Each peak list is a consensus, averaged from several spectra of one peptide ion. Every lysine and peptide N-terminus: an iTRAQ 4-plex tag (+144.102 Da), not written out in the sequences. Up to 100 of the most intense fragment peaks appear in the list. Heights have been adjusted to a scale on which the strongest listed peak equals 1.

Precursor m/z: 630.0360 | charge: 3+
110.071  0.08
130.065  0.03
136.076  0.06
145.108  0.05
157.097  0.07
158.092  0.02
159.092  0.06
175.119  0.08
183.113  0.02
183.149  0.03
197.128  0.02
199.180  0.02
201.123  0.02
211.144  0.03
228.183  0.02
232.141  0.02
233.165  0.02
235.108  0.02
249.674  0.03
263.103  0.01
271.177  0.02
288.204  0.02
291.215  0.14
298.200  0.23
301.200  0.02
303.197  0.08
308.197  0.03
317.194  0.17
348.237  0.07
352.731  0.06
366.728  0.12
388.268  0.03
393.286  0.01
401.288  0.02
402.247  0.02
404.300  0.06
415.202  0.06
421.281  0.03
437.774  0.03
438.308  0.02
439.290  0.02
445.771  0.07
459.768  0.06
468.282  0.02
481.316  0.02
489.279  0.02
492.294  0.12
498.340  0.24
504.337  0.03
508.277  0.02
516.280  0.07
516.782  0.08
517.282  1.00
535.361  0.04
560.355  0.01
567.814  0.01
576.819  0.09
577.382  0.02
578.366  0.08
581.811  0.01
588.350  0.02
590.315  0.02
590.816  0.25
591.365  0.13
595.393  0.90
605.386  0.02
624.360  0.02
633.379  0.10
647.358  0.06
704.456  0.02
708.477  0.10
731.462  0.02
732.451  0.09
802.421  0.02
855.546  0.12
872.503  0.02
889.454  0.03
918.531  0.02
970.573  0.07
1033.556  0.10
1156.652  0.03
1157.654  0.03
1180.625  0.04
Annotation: [(145.108, "tag ion"), (158.092, "y1-NH3+"), (159.092, "Imm-W"), (175.119, "y1+"), (183.149, "int LP-CO"), (211.144, "int LP"), (232.141, "b1+"), (235.108, "int DF-CO"), (249.674, "y4++"), (263.103, "int DF"), (271.177, "y2-NH3+"), (288.204, "y2+"), (298.200, "y5++"), (308.197, "int LPP"), (317.194, "b3++"), (366.728, "b4++"), (401.288, "y3+"), (402.247, "int KE"), (415.202, "int EVW"), (421.281, "int LPPI"), (459.768, "b5++"), (481.316, "y4-NH3+"), (498.340, "y4+"), (504.337, "b2+"), (508.277, "b6-H2O++"), (517.282, "b6++"), (578.366, "y5-NH3+"), (581.811, "b7-H2O++"), (590.816, "b7++"), (595.393, "y5+"), (605.386, "a3+"), (624.360, "precursor-NH3+++"), (633.379, "b3+"), (647.358, "b8++"), (704.456, "a4+"), (708.477, "y6+"), (732.451, "b4+"), (855.546, "y7+"), (918.531, "b5+"), (970.573, "y8+"), (1033.556, "b6+"), (1156.652, "y9+"), (1157.654, "y9+ isotope"), (1180.625, "b7+")]
Putative peptide: SKEVWDFLPPIIR (confidence 99%)
Formula: C85[13C]6H142N20[15N]2O21
Calculated mass: 1887.0862 Da
Bonds covered: 12 of 12

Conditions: Organism(s): Plasmodium falciparum. Fragmentation used: HCD.